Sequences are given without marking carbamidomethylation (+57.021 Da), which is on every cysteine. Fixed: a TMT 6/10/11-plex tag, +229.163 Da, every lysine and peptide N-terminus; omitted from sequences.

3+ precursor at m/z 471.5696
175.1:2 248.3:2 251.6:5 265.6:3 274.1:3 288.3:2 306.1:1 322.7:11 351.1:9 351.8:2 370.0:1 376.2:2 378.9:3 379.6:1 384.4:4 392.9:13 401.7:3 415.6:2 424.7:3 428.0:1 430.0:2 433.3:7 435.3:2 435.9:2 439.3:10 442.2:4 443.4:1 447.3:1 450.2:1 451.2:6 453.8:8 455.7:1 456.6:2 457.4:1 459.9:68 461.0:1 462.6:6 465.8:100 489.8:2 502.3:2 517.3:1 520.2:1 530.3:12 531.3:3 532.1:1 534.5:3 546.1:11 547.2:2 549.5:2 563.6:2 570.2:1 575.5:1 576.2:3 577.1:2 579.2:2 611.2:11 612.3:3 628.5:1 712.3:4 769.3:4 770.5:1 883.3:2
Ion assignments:
- b2 2+, 265.6
- b3 2+, 322.7
- b4 2+, 351.1
- b5-H2O 2+, 392.9
- b5 2+, 401.7
- y7 2+, 442.2
- y3, 451.2
- parent-H2O 3+, 465.8
- b2, 530.3
- b2 isotope, 531.3
- y4, 611.2
- y4 isotope, 612.3
- y5, 712.3
- y6, 769.3
- y6 isotope, 770.5
Rank 1: YHNGTCYLR (prob. 99%)
Molecular formula: C59[13C]4H94N17[15N]O17S; Mass error: +0.0 ppm; Share of listed intensity explained: 50%; Bond coverage: 5 of 8; Protein's organism: Saccharomyces cerevisiae; Neutral mass: 1411.687 Da; Stretches of unproven order: Y1-H2, Y7-R9

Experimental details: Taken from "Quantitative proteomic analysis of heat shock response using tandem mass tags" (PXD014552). In terms of species, the sample is from Saccharomyces cerevisiae. Sample details: run type: fraction series; method: TMT 2-plex, multinotch SPS-MS3, Orbitrap Fusion; fraction: super-fraction 11. MS2 resolution: low (0.5 m/z tolerance).